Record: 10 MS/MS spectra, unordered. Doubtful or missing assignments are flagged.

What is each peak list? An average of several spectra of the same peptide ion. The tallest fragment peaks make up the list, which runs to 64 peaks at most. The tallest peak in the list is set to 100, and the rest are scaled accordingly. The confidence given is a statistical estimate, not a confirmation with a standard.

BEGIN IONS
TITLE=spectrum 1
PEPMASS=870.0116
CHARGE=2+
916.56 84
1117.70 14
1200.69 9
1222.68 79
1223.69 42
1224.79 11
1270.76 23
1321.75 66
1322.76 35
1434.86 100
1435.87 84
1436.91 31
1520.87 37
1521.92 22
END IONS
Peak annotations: b6 = 916.56 | y9 = 1222.68 | y10 = 1321.75 | y9+i = 1223.69 | y10+i = 1322.76 | b10-H2O = 1270.76 | b9-NH3 = 1200.69
Candidate: (itraq8)-LVGNIDEATAK(itraq8) - very likely
Modified residues: an iTRAQ 8-plex tag on the N-terminus and an iTRAQ 8-plex tag on K11
Elemental formula: C62[13C]14H131N19[15N]2O24
Order not shown by the fragments: G3-D6, E7-K11

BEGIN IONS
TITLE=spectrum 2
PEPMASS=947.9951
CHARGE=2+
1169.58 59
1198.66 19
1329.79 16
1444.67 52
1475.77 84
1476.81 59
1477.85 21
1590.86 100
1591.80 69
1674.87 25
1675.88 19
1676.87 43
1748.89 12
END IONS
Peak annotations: y10 = 1475.77 | y10+i = 1476.81 | b10 = 1444.67
Candidate: (itraq8)-DFMIQGGDFEK(itraq8) - toss-up

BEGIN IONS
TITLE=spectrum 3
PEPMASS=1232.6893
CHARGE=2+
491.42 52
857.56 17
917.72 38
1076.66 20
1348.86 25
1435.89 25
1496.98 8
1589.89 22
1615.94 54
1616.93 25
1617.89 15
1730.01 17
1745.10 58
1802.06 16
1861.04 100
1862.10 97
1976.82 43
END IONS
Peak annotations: y19 = 1861.04 | y19+i = 1862.10 | y17-NH3 = 1615.94 | b2 = 491.42 | b15 = 1730.01
Candidate: (itraq8)-SVLVEPTSGNTGIGLAFIAASR - toss-up

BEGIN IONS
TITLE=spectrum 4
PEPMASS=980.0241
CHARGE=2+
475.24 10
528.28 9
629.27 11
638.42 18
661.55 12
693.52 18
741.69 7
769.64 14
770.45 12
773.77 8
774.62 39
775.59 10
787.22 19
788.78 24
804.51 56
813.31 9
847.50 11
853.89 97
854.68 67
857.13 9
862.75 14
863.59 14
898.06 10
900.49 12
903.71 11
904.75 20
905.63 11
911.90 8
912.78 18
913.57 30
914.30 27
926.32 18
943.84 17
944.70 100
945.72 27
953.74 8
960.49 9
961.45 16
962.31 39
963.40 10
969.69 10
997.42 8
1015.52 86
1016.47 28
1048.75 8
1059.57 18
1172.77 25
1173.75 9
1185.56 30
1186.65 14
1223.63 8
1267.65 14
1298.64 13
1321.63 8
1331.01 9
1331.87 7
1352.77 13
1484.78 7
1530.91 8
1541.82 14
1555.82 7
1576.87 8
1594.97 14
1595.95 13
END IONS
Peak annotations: b7 = 944.70 | y9 = 1015.52 | b5 = 774.62 | y11 = 1185.56 | y9+i = 1016.47 | b7+i = 945.72 | b9 = 1172.77 | b8 = 1059.57 | b13 = 1594.97 | y11+i = 1186.65 | y15 = 1541.82 | y12 = 1298.64 | b13+i = 1595.95 | b4 = 661.55 | y8 = 900.49 | y5 = 629.27 | b5+i = 775.59 | b2 = 475.24 | b9+i = 1173.75 | y4 = 528.28 | b13-H2O = 1576.87 | y14 = 1484.78
Candidate: (itraq8)-LGSVIGIDLGTTYSC(cam)V - near certain
Modified residues: an iTRAQ 8-plex tag on the N-terminus and carbamidomethylation on C15
Elemental formula: C79[13C]7H143N20[15N]O28S
Order not shown by the fragments: S3-V4, G6-I7, G10-T11, S14-V16

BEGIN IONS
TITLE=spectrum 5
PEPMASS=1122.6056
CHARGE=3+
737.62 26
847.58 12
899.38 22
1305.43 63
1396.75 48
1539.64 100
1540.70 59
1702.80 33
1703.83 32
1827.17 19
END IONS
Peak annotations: y14 = 1539.64 | b18-H2O^2 = 1305.43 | y14+i = 1540.70 | y15 = 1702.80 | y15+i = 1703.83 | b1 = 737.62 | y8 = 899.38 | b11 = 1827.17
Candidate: (itraq8)-K(itraq8)PAFLVQGTLYPDVIESC(cam)PPPGTDR - toss-up

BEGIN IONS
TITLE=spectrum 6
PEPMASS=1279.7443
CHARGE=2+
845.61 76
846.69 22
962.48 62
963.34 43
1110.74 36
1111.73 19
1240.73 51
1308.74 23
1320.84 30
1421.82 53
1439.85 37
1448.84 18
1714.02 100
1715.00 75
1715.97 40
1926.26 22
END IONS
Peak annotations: b9 = 1714.02 | y5 = 845.61 | b9+i = 1715.00 | b11^2 = 962.48 | b7-H2O = 1421.82 | b7 = 1439.85 | b4 = 1110.74 | b6-H2O = 1308.74 | y5+i = 846.69 | b4+i = 1111.73 | y10 = 1448.84
Candidate: (itraq8)-MK(itraq8)ELESIC(cam)NPIIAK(itraq8) - very likely
Modified residues: an iTRAQ 8-plex tag on the N-terminus, an iTRAQ 8-plex tag on K2, carbamidomethylation on C8 and an iTRAQ 8-plex tag on K14
Elemental formula: C92[13C]21H196N27[15N]3O31S2
Order not shown by the fragments: M1-L4, E5-I7, C8-N9, P10-I11, I12-K14

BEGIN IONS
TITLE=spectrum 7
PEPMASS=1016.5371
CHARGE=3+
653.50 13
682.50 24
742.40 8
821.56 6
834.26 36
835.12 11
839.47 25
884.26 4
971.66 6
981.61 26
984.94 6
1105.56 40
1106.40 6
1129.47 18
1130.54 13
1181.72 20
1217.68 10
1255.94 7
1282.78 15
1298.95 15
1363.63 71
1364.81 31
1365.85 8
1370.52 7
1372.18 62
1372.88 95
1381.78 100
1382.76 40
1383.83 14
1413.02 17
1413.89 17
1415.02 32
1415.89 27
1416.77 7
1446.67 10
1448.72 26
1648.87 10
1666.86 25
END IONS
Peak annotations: b10 = 1381.78 | b10+i = 1382.76 | b17^2 = 1105.56 | y11^2 = 834.26 | b6 = 981.61 | y4 = 839.47 | y11 = 1666.86 | b10-H2O^2 = 682.50 | b8 = 1181.72 | b9 = 1282.78 | y3 = 653.50 | y11-H2O = 1648.87 | b19^2 = 1255.94 | y4-H2O = 821.56
Candidate: (itraq8)-GSQQYISLTVPELTQQMWDSK(itraq8) - very likely
Modified residues: an iTRAQ 8-plex tag on the N-terminus and an iTRAQ 8-plex tag on K21
Elemental formula: C121[13C]14H215N33[15N]2O42S
Order not shown by the fragments: G1-I6, S7-L8, P11-M17, S20-K21

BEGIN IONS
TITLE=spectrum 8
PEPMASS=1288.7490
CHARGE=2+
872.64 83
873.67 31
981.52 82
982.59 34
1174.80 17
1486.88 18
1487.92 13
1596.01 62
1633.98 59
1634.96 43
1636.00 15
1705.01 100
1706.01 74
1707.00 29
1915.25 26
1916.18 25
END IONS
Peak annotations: b13 = 1705.01 | y5 = 872.64 | b6 = 981.52 | b13+i = 1706.01 | y12 = 1596.01 | b12 = 1633.98 | b12+i = 1634.96 | b6+i = 982.59 | y5+i = 873.67 | b15 = 1915.25 | b15+i = 1916.18 | b11-H2O = 1486.88 | b11-H2O+i = 1487.92
Candidate: (itraq8)-IAPEEHPVLLTEAPLNPK(itraq8) - toss-up

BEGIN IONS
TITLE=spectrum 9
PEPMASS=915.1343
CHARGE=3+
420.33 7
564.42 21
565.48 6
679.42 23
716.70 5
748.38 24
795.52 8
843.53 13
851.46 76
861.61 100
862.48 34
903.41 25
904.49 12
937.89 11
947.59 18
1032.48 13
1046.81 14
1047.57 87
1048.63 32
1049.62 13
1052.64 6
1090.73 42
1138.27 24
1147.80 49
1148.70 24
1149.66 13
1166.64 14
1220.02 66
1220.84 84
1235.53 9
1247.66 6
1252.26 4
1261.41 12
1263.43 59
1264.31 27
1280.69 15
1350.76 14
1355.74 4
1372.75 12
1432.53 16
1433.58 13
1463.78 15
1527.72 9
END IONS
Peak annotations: b5 = 861.61 | b6 = 1047.57 | y5 = 851.46 | b17^2 = 1090.73 | b5+i = 862.48 | b6+i = 1048.63 | b18-H2O^2 = 1138.27 | b4 = 748.38 | y3 = 679.42 | y2 = 564.42 | b10 = 1463.78 | y9 = 1280.69 | b9 = 1350.76 | y8 = 1166.64 | b5-H2O = 843.53 | b14-H2O^2 = 937.89 | b8 = 1235.53 | b1 = 420.33 | y2+i = 565.48
Candidate: (itraq8)-DNLTLWTSDLNDEAGDDIK(itraq8) - near certain
Modified residues: an iTRAQ 8-plex tag on the N-terminus and an iTRAQ 8-plex tag on K19
Elemental formula: C104[13C]14H187N29[15N]2O43
Order not shown by the fragments: N2-T4, T7-S8, D12-A14, G15-D16, I18-K19

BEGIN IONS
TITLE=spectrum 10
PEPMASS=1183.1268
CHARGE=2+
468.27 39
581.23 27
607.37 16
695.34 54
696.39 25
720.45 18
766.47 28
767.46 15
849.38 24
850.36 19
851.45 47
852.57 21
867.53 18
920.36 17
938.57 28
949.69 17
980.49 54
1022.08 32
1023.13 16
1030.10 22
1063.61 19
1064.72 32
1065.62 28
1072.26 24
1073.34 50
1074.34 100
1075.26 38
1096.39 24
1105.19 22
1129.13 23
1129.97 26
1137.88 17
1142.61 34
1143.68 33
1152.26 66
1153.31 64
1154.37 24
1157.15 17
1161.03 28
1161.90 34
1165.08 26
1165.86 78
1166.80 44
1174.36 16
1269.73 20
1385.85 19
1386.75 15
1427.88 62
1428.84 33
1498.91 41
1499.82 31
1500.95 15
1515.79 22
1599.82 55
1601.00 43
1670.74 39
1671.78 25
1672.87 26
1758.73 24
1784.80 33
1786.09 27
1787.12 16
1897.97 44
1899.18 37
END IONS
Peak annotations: y9 = 1427.88 | y11 = 1599.82 | y5 = 980.49 | b3 = 695.34 | y4 = 851.45 | y14 = 1897.97 | y11+i = 1601.00 | y10 = 1498.91 | b1 = 468.27 | y12 = 1670.74 | y9+i = 1428.84 | y13 = 1784.80 | y10+i = 1499.82 | b6 = 938.57 | b4 = 766.47 | b2 = 581.23 | b3+i = 696.39 | y12+i = 1671.78 | b8 or b14^2 = 1096.39 | b13 = 1758.73 | b5-H2O = 849.38 | y4+i = 852.57 | y7 = 1269.73 | b10 = 1385.85 | y3 = 720.45 | b5 = 867.53 | y14^2 = 949.69 | b6-H2O = 920.36 | precursor-H2O^2 = 1174.36 | y2 = 607.37 | b10+i = 1386.75 | b4+i = 767.46
Candidate: (itraq8)-YLNATAGTC(cam)EEMIK(itraq8)R - near certain
Modified residues: an iTRAQ 8-plex tag on the N-terminus, carbamidomethylation on C9 and an iTRAQ 8-plex tag on K14
Elemental formula: C87[13C]14H169N27[15N]2O31S2
Order not shown by the fragments: G7-T8, C9-E10, K14-R15

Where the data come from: Taxon: Arabidopsis thaliana. Which fragmentation method? CID. MS2 resolution: low (0.5 m/z tolerance).